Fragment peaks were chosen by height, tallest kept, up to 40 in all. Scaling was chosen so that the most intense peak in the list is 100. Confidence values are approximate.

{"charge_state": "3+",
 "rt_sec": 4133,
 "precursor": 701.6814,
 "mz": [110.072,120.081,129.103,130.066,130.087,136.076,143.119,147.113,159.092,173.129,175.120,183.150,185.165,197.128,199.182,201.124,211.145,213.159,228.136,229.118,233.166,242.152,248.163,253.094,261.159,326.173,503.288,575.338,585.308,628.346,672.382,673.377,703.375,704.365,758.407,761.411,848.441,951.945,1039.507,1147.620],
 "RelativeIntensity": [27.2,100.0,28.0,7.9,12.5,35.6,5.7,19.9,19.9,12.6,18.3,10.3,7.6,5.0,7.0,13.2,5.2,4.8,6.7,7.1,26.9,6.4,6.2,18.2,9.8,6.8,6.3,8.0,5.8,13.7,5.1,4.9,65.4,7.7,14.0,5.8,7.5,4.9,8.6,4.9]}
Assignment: KGNPYSFWAFFPDGLTGAK - 0.60
Interpreted peaks: 120.08 = imm. F; 136.08 = imm. Y; 129.10 = y1-H2O; 147.11 = y1; 159.09 = imm. W; 758.41 = y8; 201.12 = y2-NH3; 130.09 = y1-NH3

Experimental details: Enzyme: trypsin. Fragmentation type: HCD.